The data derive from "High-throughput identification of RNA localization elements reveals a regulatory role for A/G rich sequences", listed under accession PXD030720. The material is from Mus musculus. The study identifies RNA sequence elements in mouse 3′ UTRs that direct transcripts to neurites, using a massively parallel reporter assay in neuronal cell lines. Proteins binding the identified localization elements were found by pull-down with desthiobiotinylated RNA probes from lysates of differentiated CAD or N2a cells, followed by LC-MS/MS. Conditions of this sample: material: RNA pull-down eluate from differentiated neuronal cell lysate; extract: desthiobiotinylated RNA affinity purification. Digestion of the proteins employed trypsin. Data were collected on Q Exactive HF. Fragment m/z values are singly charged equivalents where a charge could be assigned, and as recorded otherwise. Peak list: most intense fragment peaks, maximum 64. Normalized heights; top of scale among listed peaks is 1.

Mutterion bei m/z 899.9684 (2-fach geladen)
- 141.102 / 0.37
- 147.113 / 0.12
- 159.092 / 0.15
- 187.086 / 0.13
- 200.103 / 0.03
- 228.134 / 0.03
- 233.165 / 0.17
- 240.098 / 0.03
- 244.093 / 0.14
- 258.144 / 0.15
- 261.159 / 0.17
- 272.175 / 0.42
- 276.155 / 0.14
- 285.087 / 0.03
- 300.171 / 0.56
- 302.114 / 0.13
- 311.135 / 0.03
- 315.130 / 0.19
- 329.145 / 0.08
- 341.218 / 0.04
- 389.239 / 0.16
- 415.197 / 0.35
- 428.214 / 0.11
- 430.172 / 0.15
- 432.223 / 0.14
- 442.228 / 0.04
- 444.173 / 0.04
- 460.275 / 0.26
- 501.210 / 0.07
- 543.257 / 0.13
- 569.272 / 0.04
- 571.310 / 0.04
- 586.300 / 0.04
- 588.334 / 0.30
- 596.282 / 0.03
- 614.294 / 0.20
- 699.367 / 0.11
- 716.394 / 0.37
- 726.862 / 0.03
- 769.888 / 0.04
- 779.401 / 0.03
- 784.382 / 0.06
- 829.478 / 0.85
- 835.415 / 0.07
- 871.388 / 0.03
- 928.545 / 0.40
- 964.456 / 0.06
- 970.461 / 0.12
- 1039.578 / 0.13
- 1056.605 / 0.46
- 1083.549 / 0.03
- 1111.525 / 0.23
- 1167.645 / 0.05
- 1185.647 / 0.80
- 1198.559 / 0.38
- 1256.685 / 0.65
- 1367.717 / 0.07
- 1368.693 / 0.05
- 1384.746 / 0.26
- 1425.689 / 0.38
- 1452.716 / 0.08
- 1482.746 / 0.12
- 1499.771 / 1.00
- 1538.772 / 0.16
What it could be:
1. LWDQAEQVLQQALEK 99%
Formula: C80H127N21O26; Calculated mass: 1797.9261 Da; Precursor error: -2.1 ppm; Cleavages seen: 13 of 14
Annotated peaks: {"y1+": 147.113, "imm. W": 159.092, "int(QA)": 200.103, "int(QV)": 228.134, "int(DQ)": 244.093, "y2-H2O+": 258.144, "a2+": 272.175, "y2+": 276.155, "b2+": 300.171, "int(WD)": 302.114, "int(QAE-H2O)": 311.135, "int(DQA)": 315.130, "int(QAE)": 329.145, "int(QVL)": 341.218, "y3+": 389.239, "b3+": 415.197, "int(AEQV)": 428.214, "int(WDQ)": 430.172, "int(QALE)": 442.228, "int(DQAE)": 444.173, "y4+": 460.275, "int(WDQA)": 501.210, "b4+": 543.257, "y5-NH3+": 571.310, "a5+": 586.300, "y5+": 588.334, "b5-H2O+": 596.282, "b5+": 614.294, "y6-NH3+": 699.367, "y6+": 716.394, "y7+": 829.478, "b7+": 871.388, "y8+": 928.545, "b8+": 970.461, "y9-NH3+": 1039.578, "y9+": 1056.605, "b9+": 1083.549, "y10-H2O+": 1167.645, "y10+": 1185.647, "y11+": 1256.685, "y12-NH3+": 1367.717, "y12+": 1384.746, "y13-NH3+": 1482.746, "y13+": 1499.771}